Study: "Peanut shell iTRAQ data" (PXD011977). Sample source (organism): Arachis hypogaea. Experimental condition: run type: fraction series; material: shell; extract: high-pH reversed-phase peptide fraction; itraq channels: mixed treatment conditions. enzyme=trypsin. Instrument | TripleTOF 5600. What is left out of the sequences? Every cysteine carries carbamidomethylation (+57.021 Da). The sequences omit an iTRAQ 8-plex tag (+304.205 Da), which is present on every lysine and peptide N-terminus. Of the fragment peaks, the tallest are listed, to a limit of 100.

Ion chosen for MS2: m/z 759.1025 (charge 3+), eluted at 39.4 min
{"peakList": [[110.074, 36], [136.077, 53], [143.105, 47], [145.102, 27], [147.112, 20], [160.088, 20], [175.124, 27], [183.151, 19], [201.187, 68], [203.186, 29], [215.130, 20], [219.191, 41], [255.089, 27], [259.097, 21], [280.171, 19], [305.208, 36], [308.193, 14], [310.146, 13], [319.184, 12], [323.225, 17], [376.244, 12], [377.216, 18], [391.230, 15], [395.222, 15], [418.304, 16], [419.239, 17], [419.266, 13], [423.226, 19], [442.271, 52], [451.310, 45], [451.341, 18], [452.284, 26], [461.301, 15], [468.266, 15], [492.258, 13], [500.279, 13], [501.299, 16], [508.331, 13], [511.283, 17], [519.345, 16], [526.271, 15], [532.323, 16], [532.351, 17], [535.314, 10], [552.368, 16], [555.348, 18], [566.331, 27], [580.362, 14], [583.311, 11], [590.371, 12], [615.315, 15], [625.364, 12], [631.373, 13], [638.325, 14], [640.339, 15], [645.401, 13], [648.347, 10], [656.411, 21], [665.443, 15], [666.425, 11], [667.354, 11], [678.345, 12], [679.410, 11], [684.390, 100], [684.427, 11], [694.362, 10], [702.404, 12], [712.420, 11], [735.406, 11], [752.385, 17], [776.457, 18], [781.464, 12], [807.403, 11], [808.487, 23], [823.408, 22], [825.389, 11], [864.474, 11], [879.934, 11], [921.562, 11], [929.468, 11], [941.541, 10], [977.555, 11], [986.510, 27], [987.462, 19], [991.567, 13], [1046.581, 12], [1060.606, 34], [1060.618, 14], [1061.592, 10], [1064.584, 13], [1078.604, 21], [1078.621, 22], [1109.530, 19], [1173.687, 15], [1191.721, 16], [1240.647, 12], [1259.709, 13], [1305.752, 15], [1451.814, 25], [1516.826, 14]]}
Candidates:
1) HLEPPLSIYLELDK: 99%
Formula: C92[13C]14H171N23[15N]2O29; Monoisotopic mass: 2274.3085 Da; Precursor mass error: -10.0 ppm; Matched intensity: 26%; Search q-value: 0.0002; Order taken from the database: P5-S7, E11-D13
Marked peaks:
110.07	immonium H
136.08	immonium Y
391.23	b4++
442.27	b1
451.31	y1
452.28	y5-H2O++
555.35	b2
656.41	a3
684.39	b3
781.46	b4
808.49	y4
921.56	y5
1060.61	b7-H2O
1078.62	b7
1173.69	b8-H2O
1191.72	b8